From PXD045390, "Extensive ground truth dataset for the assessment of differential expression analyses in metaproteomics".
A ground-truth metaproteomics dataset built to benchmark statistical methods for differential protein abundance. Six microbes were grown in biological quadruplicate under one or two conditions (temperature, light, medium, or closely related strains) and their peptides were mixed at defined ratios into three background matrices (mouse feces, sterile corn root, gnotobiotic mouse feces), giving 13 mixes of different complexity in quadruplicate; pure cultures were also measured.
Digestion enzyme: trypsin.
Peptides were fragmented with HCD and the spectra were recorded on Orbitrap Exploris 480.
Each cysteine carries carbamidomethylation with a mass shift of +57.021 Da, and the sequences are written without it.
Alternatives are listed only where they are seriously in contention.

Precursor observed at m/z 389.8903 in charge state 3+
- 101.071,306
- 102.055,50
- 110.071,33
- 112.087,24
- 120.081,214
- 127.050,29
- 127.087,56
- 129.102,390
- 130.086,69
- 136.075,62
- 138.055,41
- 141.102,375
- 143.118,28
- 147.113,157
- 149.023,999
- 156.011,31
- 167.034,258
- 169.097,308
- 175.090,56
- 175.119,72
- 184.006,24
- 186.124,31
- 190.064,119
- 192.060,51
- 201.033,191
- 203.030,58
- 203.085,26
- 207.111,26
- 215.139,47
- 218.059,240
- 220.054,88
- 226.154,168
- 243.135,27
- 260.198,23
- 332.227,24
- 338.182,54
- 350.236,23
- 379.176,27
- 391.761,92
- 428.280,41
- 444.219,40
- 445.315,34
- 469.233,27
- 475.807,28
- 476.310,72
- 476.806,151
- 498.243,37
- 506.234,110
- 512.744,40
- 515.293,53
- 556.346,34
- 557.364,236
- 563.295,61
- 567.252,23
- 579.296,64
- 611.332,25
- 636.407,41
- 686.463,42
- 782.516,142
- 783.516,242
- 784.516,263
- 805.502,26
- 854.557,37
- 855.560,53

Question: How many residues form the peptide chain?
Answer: 11 residues long.

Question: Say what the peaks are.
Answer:
147.113  y1 +K
260.198  y2 +L
557.364  y5 +PVT
782.516  y7 +PK
391.761  y7²⁺
475.807  y9²⁺ +PA
218.059  b2 +GC
129.102  y1-H2O
130.086  y1-NH3
190.064  a2

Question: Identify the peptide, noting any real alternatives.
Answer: GCPAPKPVTLK
Estimated confidence: 99%
Not ruled out: n/a

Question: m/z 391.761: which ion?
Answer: The signal at m/z 391.761 corresponds to y7²⁺, namely the last 7 residues (PKPVTLK), charge 2+.